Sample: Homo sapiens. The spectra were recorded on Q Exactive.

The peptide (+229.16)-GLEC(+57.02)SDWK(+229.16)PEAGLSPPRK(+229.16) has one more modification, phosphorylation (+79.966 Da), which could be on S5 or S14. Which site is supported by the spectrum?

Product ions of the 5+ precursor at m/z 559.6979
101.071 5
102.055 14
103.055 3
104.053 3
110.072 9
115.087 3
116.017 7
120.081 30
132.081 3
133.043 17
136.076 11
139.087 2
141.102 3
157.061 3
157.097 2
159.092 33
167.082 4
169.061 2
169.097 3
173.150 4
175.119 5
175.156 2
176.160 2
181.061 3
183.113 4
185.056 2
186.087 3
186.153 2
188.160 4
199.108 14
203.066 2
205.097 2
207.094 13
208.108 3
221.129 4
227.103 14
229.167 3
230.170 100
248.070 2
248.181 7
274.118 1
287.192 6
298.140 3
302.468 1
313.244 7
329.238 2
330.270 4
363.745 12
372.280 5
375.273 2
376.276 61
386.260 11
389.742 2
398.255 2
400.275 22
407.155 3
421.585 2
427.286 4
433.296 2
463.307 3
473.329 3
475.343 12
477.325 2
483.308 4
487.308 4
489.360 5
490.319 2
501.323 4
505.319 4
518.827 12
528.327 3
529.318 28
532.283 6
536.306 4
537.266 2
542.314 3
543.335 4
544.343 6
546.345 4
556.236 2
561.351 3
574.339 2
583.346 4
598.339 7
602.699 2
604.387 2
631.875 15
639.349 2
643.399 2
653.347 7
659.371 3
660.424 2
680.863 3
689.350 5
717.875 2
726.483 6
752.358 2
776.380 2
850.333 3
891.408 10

The site that agrees with y10²⁺ at 680.863, b8²⁺ at 717.875 and b6 at 891.408 is S14 and not S5. S14 carries the modification: (+229.16)-GLEC(+57.02)SDWK(+229.16)PEAGLS(+79.97)PPRK(+229.16).

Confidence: near certain, 99%
Ions assigned: 376.276 [y1], 726.483 [y4], 363.745 [y4²⁺], 680.863 [y10²⁺], 287.192 [b1], 400.275 [b2], 529.318 [b3], 689.350 [b4], 776.380 [b5], 891.408 [b6], 717.875 [b8²⁺], 398.255 [y5-H3PO4²⁺], 483.308 [y7-H3PO4²⁺], 518.827 [y8-H3PO4²⁺], 583.346 [y9-H3PO4²⁺], 631.875 [y10-H3PO4²⁺], 372.280 [a2], 501.323 [a3], 298.140 [int(PEA)], 659.371 [int(DWK(+229.16))], 102.055 [immonium E], 133.043 [immonium C(cam)], 159.092 [immonium W], 230.170 [tag ion]